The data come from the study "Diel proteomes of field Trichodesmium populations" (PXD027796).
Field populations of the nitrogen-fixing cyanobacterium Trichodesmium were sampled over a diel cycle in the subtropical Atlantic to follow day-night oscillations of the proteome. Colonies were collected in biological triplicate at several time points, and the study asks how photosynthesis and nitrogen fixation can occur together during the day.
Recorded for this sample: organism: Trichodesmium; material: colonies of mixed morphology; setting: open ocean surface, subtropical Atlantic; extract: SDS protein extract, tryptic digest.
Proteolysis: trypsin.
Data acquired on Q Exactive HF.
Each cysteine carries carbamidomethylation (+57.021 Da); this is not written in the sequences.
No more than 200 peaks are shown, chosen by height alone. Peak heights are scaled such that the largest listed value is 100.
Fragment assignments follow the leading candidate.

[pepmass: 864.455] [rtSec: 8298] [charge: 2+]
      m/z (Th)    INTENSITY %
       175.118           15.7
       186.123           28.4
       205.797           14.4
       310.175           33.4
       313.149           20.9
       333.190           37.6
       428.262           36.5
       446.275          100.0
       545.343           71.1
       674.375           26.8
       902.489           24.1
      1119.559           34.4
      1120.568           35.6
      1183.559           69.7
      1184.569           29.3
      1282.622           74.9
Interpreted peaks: {"186.123": "internal GK", "310.175": "y2", "333.190": "b3", "428.262": "b4-H2O", "446.275": "b4", "545.343": "b5", "674.375": "b6", "1119.559": "y10-CH4SO", "1120.568": "y10-CH4SO 13C", "1183.559": "y10", "1184.569": "y10 13C", "1282.622": "y11"}
Call: FGKLVEAADNLM[Oxidation]IYK [probable]
PTMs: oxidation on M12
Monoisotopic mass: 1726.8964 Da
Bonds covered: 5 of 14
Precursor neutral mass: 1726.895 Da